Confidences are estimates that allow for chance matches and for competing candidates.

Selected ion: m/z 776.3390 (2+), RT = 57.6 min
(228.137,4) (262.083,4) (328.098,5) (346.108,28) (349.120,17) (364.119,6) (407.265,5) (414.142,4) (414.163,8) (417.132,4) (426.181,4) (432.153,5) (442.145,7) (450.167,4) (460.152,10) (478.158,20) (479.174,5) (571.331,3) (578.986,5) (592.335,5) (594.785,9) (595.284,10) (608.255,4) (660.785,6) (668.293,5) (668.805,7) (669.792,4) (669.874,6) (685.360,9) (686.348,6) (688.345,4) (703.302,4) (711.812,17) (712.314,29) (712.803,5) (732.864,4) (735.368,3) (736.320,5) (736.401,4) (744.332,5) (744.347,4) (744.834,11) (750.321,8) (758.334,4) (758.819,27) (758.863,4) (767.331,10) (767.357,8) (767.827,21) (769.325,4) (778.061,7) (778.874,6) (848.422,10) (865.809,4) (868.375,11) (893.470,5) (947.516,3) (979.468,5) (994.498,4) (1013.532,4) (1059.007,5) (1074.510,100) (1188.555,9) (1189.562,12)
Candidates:
1. (ac)-SSM(ox)NPEYDYLFK (prob. 99%)
Modified residues: acetylation on the N-terminus and oxidation on M3 | Calculated monoisotopic mass: 1550.6599 Da | Explained intensity: 58% | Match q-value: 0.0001 | Protein's organism: Bos taurus
Annotated peaks: 262.083: int M(ox)N; 346.108: b_3-H2O; 364.119: b_3; 407.265: y_3; 414.163: b_4-CH4SO; 450.167: a_4; 460.152: b_4-H2O; 478.158: b_4; 594.785: y_9 2+; 595.284: y_9 2+ iso1; 668.293: y_10 2+; 685.360: y_5; 703.302: y_11-NH3 2+; 711.812: y_11 2+; 712.314: y_11 2+ iso1; 744.332: prec-CH4SO 2+; 767.331: prec-H2O 2+; 767.827: prec-NH3 2+; 848.422: y_6; 1074.510: y_8; 1188.555: y_9; 1189.562: y_9 iso1

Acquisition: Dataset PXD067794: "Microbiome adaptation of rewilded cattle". Sample source (organism): Bos taurus. Sample conditions: material: feces; setting: rewilded free-ranging herd, forest and coastal foraging; extract: microbial cell protein, in-gel tryptic digest. Digest: trypsin. MS used: timsTOF Pro.